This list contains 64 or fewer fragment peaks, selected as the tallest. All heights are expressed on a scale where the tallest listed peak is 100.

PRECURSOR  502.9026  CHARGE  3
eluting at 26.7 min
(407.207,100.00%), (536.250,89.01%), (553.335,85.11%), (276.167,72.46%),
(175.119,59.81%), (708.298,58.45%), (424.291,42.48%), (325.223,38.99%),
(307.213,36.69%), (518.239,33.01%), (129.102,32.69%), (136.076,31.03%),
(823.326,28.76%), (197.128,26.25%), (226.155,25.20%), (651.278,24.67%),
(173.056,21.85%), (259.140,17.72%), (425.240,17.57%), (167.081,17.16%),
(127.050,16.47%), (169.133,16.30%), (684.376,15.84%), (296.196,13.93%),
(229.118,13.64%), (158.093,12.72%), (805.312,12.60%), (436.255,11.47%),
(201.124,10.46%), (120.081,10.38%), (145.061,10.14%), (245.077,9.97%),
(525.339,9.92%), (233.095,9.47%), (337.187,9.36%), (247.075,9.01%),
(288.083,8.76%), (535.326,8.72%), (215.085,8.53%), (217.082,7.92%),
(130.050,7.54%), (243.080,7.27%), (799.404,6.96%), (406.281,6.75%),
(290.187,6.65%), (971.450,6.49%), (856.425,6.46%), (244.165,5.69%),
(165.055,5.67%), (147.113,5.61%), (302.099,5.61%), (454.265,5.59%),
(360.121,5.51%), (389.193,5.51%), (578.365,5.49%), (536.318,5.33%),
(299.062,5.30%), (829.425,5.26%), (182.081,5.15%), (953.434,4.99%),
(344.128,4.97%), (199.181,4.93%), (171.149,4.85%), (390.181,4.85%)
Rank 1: KPVVEMDGDEMTR
Chance of being right: 99%
Modified residues: none
Chemical formula: C61H103N17O23S2
Explained intensity: 82%
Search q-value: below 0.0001
Neutral mass: 1505.686 Da
Cleavage: one end was not made by the enzyme
Peak annotations:
(407.207,100.00%) = y3, (536.250,89.01%) = y4, (553.335,85.11%) = b5, (276.167,72.46%) = y2,
(175.119,59.81%) = y1, (708.298,58.45%) = y6, (424.291,42.48%) = b4, (325.223,38.99%) = b3,
(307.213,36.69%) = b3-18, (518.239,33.01%) = y4-18, (129.102,32.69%) = unknown, (136.076,31.03%) = unknown,
(823.326,28.76%) = y7, (197.128,26.25%) = internal-PV, (226.155,25.20%) = b2, (651.278,24.67%) = y5,
(173.056,21.85%) = internal-DG, (259.140,17.72%) = y2-17, (425.240,17.57%) = internal-PVVE, (167.081,17.16%) = unknown,
(127.050,16.47%) = unknown, (169.133,16.30%) = internal-PV-28, (684.376,15.84%) = b6, (296.196,13.93%) = internal-PVV,
(229.118,13.64%) = internal-VE, (158.093,12.72%) = y1-17, (805.312,12.60%) = y7-18, (436.255,11.47%) = unknown,
(201.124,10.46%) = internal-VE-28, (120.081,10.38%) = unknown, (145.061,10.14%) = internal-DG-28, (245.077,9.97%) = internal-DE,
(525.339,9.92%) = a5, (233.095,9.47%) = internal-MT, (337.187,9.36%) = unknown, (247.075,9.01%) = internal-MD,
(288.083,8.76%) = internal-DGD, (535.326,8.72%) = b5-18, (215.085,8.53%) = internal-MT-18, (217.082,7.92%) = internal-DE-28,
(130.050,7.54%) = unknown, (243.080,7.27%) = unknown, (799.404,6.96%) = b7, (406.281,6.75%) = b4-18,
(290.187,6.65%) = unknown, (971.450,6.49%) = b9, (856.425,6.46%) = b8, (244.165,5.69%) = unknown,
(165.055,5.67%) = unknown, (147.113,5.61%) = unknown, (302.099,5.61%) = internal-GDE, (454.265,5.59%) = unknown,
(360.121,5.51%) = unknown, (389.193,5.51%) = y3-18, (578.365,5.49%) = unknown, (536.318,5.33%) = unknown,
(299.062,5.30%) = unknown, (829.425,5.26%) = unknown, (182.081,5.15%) = unknown, (953.434,4.99%) = b9-18,
(344.128,4.97%) = unknown, (199.181,4.93%) = unknown, (171.149,4.85%) = unknown, (390.181,4.85%) = y3-17

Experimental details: This one is from Mus musculus. Protease for the digest: trypsin. Instrument: Q Exactive HF; fragmentation: HCD.